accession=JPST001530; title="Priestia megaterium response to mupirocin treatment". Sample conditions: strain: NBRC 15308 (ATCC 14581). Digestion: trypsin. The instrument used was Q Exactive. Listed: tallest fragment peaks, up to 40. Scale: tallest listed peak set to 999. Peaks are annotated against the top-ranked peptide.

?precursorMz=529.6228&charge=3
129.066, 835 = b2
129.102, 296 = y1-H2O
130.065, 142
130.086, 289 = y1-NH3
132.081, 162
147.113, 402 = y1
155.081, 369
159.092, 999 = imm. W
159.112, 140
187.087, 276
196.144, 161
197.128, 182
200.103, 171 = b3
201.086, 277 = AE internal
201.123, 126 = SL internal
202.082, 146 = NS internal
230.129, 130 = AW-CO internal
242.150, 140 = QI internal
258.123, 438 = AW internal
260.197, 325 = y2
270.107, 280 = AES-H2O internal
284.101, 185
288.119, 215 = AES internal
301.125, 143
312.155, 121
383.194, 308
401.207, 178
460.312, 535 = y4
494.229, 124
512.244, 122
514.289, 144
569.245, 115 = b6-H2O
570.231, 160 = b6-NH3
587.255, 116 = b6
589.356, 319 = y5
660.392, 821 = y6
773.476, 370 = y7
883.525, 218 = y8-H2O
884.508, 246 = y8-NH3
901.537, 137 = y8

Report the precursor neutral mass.
Subtract 1.00728 from the m/z and multiply the result by 3: 1585.847 Da.

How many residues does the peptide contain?
A total of 15 residues.

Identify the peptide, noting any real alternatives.
GAAWNSVQIAESLIK (confidence 99%)

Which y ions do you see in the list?
y1, y2, y4, y5, y6, y7 and y8.